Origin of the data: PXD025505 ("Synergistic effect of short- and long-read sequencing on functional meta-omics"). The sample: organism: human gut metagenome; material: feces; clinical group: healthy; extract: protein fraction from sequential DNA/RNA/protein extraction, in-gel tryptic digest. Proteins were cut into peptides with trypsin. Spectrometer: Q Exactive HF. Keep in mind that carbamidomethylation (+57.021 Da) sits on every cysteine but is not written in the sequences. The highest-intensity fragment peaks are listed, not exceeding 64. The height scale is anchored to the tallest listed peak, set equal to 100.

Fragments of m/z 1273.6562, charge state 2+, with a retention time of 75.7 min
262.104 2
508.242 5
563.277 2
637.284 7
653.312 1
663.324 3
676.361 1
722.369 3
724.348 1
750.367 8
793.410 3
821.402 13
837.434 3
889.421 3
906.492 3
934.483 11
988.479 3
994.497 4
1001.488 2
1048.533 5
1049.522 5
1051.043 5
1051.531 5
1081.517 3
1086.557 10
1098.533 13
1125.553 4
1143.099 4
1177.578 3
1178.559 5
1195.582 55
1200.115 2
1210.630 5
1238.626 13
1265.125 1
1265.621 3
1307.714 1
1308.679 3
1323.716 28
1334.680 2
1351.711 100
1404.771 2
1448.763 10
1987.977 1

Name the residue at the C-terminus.
E, that is, glutamate.

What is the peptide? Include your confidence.
SGNTFRPEVHLLPPPSEELALNE (very strong, 99%)

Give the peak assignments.
262.10 y2; 508.24 internal PPPSE; 637.28 internal PPPSEE; 653.31 internal PPSEEL; 663.32 b6; 676.36 b12 2+; 889.42 b8; 988.48 b9; 994.50 b18 2+; 1001.49 y9; 1051.04 b19 2+; 1081.52 y10-NH3; 1086.56 b20 2+; 1098.53 y10; 1125.55 b10; 1143.10 b21 2+; 1177.58 y11-H2O; 1178.56 y11-NH3; 1195.58 y11; 1200.12 b22 2+; 1210.63 a11; 1238.63 b11; 1265.13 parent-NH3 2+; 1265.62 parent-NH3 2+ 13C; 1308.68 y12; 1323.72 a12; 1334.68 b12-NH3; 1351.71 b12; 1448.76 b13; 1987.98 b18

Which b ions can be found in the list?
b6, b8, b9, b10, b11, b12, b13, b18, b19, b20, b21 and b22.

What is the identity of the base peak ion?
What appears at m/z 1351.711 is b12, namely the first 12 residues (SGNTFRPEVHLL), charge 1+.